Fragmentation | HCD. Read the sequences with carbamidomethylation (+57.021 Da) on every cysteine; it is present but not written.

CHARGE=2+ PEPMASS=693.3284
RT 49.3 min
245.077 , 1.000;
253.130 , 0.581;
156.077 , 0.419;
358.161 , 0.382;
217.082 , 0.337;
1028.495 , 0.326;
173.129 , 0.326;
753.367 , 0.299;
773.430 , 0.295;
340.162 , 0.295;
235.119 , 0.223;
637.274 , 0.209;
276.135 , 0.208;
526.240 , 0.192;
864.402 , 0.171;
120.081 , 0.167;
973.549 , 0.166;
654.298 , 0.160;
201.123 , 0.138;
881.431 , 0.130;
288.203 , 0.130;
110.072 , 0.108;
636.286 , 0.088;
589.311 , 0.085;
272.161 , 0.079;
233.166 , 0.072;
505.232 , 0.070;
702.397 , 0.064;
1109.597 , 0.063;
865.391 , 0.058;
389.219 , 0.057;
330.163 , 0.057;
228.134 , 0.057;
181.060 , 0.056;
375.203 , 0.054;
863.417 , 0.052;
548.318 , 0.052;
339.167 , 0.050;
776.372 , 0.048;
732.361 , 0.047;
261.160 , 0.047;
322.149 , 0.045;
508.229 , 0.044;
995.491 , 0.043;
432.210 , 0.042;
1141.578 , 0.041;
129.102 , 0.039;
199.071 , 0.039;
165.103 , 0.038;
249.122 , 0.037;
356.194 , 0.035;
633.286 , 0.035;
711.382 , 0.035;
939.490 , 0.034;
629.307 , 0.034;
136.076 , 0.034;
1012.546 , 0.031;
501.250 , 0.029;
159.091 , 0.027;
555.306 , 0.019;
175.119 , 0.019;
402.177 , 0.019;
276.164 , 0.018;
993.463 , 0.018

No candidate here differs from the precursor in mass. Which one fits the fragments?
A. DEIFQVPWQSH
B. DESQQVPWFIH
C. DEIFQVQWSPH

C: DEIFQVQWSPH.

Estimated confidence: 0.99
Fragment ions: 156.077 (y1); 253.130 (y2); 340.162 (y3); 526.240 (y4); 654.298 (y5); 753.367 (y6); 881.431 (y7); 1028.495 (y8); 1141.578 (y9); 245.077 (b2); 358.161 (b3); 505.232 (b4); 633.286 (b5); 732.361 (b6); 235.119 (y2-H2O); 322.149 (y3-H2O); 508.229 (y4-H2O); 636.286 (y5-H2O); 637.274 (y5-NH3); 863.417 (y7-H2O); 864.402 (y7-NH3); 432.210 (y7-H2O++); 217.082 (a2); 330.163 (a3); 228.134 (int. QV); 233.166 (int. IF-CO); 261.160 (int. IF); 276.135 (int. FQ); 356.194 (int. QVQ); 375.203 (int. FQV); 389.219 (int. IFQ); 402.177 (int. QWS); 110.072 (imm H); 120.081 (imm F); 159.091 (imm W)